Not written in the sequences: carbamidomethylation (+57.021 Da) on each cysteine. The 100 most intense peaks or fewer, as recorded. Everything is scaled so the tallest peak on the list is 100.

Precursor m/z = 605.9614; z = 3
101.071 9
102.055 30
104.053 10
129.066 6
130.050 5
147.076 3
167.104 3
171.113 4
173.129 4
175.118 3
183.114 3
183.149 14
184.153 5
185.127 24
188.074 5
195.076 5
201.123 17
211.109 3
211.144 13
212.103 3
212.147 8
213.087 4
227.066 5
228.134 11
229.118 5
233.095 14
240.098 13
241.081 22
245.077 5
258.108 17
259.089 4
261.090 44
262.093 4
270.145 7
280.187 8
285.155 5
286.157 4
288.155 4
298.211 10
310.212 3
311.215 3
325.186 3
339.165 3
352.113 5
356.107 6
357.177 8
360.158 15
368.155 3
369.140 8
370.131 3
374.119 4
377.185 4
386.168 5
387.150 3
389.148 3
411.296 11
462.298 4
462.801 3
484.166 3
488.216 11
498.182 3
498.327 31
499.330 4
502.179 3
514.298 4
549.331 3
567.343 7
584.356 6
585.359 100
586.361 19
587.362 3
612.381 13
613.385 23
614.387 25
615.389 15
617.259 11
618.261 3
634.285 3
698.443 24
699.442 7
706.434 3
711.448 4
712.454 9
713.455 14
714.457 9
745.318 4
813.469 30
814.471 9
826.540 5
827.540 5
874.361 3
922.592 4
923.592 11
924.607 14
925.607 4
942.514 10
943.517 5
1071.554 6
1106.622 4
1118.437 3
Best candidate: MEVQEQEEDISSLIR[Label:13C(6)15N(4)] [0.99]
Mods: a heavy SILAC label on R15; Molecular formula: C68[13C]6H124N16[15N]4O30S; Theoretical neutral mass: 1814.8596 Da; Error: +1.5 ppm; Intensity explained: 64%; Cleavages seen: 13 of 14; Protein match: DNA-dependent protein kinase catalytic subunit (PRKDC, P78527); Protein positions: 3218-3232; Taxon: Homo sapiens
Assignments:
185.127	y1+
298.211	y2+
411.296	y3+
498.327	y4+
585.359	y5+
698.443	y6+
813.469	y7+
942.514	y8+
1071.554	y9+
261.090	b2+
360.158	b3+
488.216	b4+
617.259	b5+
745.318	b6+
874.361	b7+
1118.437	b9+
567.343	y5-H2O+
233.095	a2+
173.129	int IS-CO
183.114	int IS-H2O
201.123	int IS
211.109	int EV-H2O
227.066	int ED-H2O
228.134	int VQ
229.118	int EV
240.098	int QE-H2O
245.077	int ED
258.108	int QE
270.145	int ISS-H2O
288.155	int ISS
339.165	int EVQ-H2O
356.107	int EED-H2O
357.177	int EVQ
368.155	int QEQ-H2O
369.140	int EQE-H2O
374.119	int EED
386.168	int QEQ
387.150	int EQE
502.179	int QEED
101.071	imm Q
102.055	imm E
104.053	imm M
262.093	b2+ iso1
499.330	y4+ iso1
586.361	y5+ iso1
587.362	y5+ iso2
618.261	b5+ iso1
699.442	y6+ iso1
814.471	y7+ iso1
943.517	y8+ iso1

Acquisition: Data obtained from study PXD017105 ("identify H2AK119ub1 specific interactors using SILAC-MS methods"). In terms of species, the sample is from Homo sapiens. Conditions of this sample: strain: HEK293T; material: nuclear extract pull-down; extract: mononucleosome pull-down, in-gel digest; bait: H2AK119ub1 mononucleosome and unmodified H2A mononucleosome mixed. For digestion, trypsin was used. Instrument and fragmentation method: Q Exactive, HCD.